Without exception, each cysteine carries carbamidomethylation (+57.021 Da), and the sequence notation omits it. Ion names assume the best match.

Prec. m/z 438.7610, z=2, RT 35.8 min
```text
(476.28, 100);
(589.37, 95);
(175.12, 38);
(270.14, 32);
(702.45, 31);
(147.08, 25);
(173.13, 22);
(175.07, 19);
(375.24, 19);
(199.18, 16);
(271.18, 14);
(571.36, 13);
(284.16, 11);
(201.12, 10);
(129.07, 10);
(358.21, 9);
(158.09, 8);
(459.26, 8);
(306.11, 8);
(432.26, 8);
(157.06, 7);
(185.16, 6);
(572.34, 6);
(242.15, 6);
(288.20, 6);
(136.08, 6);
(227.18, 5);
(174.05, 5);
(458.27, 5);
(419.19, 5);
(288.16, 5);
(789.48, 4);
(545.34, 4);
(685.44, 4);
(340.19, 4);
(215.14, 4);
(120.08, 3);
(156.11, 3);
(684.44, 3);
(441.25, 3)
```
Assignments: 175.12 y1 +R | 288.20 y2 +L | 375.24 y3 +S | 476.28 y4 +T | 589.37 y5 +L | 702.45 y6 +L | 789.48 y7 +S | 175.07 b2 +SS | 288.16 b3 +L | 158.09 y1-NH3 | 271.18 y2-NH3 | 358.21 y3-NH3 | 458.27 y4-H2O | 459.26 y4-NH3 | 571.36 y5-H2O | 572.34 y5-NH3 | 684.44 y6-H2O | 157.06 b2-H2O | 270.14 b3-H2O | 147.08 a2 | 173.13 SL-CO internal | 199.18 LL-CO internal | 201.12 SL internal | 215.14 LT internal | 227.18 LL internal
Ranking:
#1 SSLLTSLR 99%
Calculated mass: 875.5076 Da
Measured neutral mass: 875.507 Da

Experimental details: Sample conditions: run type: standard. Fragmentation used: HCD. No biological sample was used; the peptides were synthesised.